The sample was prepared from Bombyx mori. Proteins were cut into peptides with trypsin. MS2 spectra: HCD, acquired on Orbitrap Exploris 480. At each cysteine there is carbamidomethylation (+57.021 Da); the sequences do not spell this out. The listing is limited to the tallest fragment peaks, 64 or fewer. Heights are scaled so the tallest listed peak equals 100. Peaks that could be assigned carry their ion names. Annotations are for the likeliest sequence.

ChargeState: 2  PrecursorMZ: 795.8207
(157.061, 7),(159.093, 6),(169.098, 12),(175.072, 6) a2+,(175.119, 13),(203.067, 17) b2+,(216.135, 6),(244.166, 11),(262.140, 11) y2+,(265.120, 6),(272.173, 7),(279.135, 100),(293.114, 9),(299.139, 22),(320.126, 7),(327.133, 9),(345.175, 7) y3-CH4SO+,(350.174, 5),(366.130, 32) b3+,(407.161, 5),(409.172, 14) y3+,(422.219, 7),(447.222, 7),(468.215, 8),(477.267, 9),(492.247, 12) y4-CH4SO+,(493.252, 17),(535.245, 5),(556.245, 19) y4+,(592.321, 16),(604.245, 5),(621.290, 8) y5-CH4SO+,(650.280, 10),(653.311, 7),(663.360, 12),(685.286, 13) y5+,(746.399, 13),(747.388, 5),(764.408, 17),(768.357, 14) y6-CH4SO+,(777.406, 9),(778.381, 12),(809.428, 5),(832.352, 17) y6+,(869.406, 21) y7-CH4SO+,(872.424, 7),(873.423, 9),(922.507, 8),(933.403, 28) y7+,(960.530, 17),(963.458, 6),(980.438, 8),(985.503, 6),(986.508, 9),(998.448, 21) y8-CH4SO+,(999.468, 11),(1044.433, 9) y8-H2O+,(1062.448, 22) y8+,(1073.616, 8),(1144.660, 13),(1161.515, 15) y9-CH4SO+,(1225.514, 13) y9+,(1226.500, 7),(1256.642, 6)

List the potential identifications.
SDYYETFEFM[+15.9949]DK (0.99)

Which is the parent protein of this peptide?
Isocitrate dehydrogenase [NADP] (692823, Q2F681), residues 386 to 397.

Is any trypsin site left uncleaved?
There are none.

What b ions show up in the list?
b2 and b3.